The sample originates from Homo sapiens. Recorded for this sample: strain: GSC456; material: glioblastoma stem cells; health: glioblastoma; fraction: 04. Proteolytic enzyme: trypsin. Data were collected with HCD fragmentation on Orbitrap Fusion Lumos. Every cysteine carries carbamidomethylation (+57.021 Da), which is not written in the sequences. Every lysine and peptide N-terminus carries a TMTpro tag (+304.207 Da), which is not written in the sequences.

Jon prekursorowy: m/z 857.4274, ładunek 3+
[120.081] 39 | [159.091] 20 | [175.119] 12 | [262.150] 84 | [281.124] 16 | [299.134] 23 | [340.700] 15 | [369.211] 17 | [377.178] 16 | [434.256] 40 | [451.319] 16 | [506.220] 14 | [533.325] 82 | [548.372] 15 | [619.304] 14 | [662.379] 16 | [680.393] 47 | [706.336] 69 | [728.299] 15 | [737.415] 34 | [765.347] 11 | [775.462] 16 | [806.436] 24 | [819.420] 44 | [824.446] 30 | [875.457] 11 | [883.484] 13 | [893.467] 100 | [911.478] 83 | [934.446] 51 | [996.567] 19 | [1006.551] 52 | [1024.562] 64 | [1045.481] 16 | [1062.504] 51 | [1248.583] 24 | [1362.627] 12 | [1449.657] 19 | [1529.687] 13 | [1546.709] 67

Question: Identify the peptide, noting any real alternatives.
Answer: EVFGSSLPSNWQDISLEDSR
Estimated probability: 0.99

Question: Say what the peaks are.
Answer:
b6-H2O	893.467
y2	262.150
b6	911.478
b2	533.325
y6	706.336
y13	1546.709
b7	1024.562
b7-H2O	1006.551
y8	934.446
y9	1062.504
b3	680.393
y7	819.420
b1	434.256
immonium F	120.081
b4	737.415
b5	824.446
b5-H2O	806.436
y10	1248.583
int(PSN)	299.134
immonium W	159.091
a7	996.567
y12	1449.657
y9-NH3	1045.481
y3	377.178
b3-H2O	662.379
int(PSN-H2O)	281.124
int(PSNWQD)	728.299
y4	506.220
y5	619.304
y13-NH3	1529.687
a6	883.484
y1	175.119
y11	1362.627
y13-NH3 2+	765.347

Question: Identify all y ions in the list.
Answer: y1, y2, y3, y4, y5, y6, y7, y8, y9, y10, y11, y12 and y13.

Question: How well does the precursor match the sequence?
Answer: Expected m/z 857.4280; deviation -0.7 ppm.